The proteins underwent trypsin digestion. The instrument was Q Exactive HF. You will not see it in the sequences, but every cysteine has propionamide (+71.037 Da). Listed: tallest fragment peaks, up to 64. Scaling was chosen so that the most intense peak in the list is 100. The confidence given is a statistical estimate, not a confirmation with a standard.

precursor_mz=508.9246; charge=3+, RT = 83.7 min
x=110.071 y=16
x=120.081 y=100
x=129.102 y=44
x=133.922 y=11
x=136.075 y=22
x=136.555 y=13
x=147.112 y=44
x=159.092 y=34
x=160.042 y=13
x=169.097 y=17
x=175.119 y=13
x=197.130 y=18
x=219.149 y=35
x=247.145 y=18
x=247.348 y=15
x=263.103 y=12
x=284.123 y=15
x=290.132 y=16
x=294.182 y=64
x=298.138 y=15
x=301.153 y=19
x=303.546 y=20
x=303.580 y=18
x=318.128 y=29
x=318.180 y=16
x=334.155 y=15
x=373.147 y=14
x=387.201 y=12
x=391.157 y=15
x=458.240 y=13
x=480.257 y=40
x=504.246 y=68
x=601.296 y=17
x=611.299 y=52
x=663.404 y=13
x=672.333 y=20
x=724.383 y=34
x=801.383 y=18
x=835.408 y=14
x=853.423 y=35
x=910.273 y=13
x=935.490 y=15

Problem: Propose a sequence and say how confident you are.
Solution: FGIADPAEIMWFK - 99%

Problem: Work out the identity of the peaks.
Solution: 147.112 (y1); 294.182 (y2); 480.257 (y3); 611.299 (y4); 724.383 (y5); 853.423 (y6); 318.180 (b3); 504.246 (b5); 601.296 (b6); 672.333 (b7); 801.383 (b8); 129.102 (y1-H2O); 835.408 (y6-H2O); 169.097 (internal PA); 284.123 (internal ADP); 290.132 (internal MW-CO); 298.138 (internal PAE); 318.128 (internal MW); 334.155 (internal WF); 120.081 (immonium F); 159.092 (immonium W)

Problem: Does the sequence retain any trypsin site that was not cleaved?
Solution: None.